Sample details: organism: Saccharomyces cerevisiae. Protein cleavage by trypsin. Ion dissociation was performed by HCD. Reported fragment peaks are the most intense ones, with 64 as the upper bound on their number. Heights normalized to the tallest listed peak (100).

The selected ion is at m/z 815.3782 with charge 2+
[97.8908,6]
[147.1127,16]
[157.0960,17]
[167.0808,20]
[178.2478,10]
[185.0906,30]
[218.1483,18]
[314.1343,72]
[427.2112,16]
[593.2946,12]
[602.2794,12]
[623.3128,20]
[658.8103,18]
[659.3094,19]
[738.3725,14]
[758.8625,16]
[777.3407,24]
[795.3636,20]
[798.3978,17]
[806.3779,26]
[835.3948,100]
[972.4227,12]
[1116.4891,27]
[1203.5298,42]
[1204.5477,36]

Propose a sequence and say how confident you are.
(+42.01)-AAELSGSHPDYNQAK
Est. probability: 0.85

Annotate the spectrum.
| m/z | ion |
|---|---|
| 147.1127 | y1 |
| 157.0960 | a2 |
| 167.0808 | b2-H2O |
| 185.0906 | b2 |
| 218.1483 | y2 |
| 314.1343 | b3 |
| 427.2112 | b4 |
| 602.2794 | y11^2 |
| 623.3128 | y5 |
| 658.8103 | y12^2 |
| 659.3094 | y12^2+i |
| 758.8625 | y14^2 |
| 777.3407 | b8-H2O |
| 795.3636 | b8 |
| 806.3779 | p-H2O^2 |
| 835.3948 | y7 |
| 1116.4891 | y10 |
| 1203.5298 | y11 |

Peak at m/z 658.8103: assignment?
The peak at m/z 658.8103 is assigned to y12^2, which represents the last 12 residues (LSGSHPDYNQAK), charge 2+.

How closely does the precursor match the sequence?
Error in ppm: -0.7 (calculated m/z 815.3788).